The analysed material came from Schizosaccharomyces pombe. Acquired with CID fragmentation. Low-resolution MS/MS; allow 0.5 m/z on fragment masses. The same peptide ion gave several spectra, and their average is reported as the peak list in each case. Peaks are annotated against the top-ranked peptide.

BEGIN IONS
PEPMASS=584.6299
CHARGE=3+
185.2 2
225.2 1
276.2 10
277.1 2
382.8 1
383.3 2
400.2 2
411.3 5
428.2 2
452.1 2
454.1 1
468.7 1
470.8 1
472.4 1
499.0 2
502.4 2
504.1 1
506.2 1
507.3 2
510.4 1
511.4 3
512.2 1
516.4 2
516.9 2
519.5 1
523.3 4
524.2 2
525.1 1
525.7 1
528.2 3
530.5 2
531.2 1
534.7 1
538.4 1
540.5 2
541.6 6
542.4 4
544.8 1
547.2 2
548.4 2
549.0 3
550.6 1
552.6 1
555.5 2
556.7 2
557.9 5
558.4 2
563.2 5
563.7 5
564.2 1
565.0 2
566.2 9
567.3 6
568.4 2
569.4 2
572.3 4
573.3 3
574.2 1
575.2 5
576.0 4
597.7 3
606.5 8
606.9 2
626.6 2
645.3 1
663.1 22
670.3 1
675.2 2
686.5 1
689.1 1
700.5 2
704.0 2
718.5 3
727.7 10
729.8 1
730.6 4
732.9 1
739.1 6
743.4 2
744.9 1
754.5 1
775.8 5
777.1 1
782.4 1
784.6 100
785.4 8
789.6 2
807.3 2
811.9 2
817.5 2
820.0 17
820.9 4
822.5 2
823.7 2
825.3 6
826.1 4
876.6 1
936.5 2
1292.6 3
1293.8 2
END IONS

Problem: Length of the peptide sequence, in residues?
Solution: The peptide has 14 residues.

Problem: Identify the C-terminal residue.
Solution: Arginine, written R.

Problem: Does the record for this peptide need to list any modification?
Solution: The answer is no.

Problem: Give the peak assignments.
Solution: 784.6 y12(2+); 663.1 y10(2+); 820.0 y13(2+); 727.7 y11(2+); 276.2 y2; 606.5 y9(2+); 739.1 b12(2+); 528.2 y4; 675.2 y5; 428.2 b4; 822.5 y6

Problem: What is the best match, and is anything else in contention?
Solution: LANELEFIFFHDTR, very high

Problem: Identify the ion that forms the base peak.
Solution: m/z 784.6 corresponds to y12(2+), i.e. the last 12 residues (NELEFIFFHDTR), charge 2+.

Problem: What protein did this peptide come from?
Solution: Mediator of RNA polymerase II transcription subunit 27 (med27, Q10477), residues 167 to 180.

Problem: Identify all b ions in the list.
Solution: b4 and b12.

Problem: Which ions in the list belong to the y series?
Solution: y2, y4, y5, y6, y9, y10, y11, y12 and y13.